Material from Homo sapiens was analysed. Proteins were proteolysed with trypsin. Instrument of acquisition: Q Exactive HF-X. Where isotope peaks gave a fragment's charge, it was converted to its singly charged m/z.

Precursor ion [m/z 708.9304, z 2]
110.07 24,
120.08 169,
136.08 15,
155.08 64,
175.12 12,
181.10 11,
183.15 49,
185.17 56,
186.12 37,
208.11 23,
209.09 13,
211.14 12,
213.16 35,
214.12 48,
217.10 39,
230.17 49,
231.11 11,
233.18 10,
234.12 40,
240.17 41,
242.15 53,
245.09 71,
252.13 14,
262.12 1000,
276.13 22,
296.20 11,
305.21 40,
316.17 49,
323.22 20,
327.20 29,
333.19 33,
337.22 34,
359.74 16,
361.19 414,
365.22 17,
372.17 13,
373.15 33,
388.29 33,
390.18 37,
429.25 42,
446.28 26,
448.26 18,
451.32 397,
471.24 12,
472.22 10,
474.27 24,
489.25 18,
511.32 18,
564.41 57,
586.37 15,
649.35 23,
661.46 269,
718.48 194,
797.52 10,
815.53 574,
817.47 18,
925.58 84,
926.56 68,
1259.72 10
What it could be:
1) FNVIQPGPIK[TMTpro]	0.99
PTMs: a TMTpro tag on K10; Chemical formula: C61[13C]7H110N14[15N]2O16; Intensity explained: 83%; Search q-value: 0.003
Explained peaks: 451.32 is y(1), 564.41 is y(2), 661.46 is y(3), 718.48 is y(4), 815.53 is y(5), 262.12 is b(2), 361.19 is b(3), 474.27 is b(4), 926.56 is y(6)-NH3, 245.09 is b(2)-NH3, 234.12 is a(2), 333.19 is a(3), 446.28 is a(4), 155.08 is internal-PG, 183.15 is internal-PI-CO, 185.17 is internal-VI-CO, 186.12 is internal-NV-CO, 211.14 is internal-PI, 213.16 is internal-VI, 214.12 is internal-NV, 242.15 is internal-IQ, 252.13 is internal-PGP, 327.20 is internal-NVI, 365.22 is internal-PGPI, 120.08 is F immonium, 305.21 is whole tag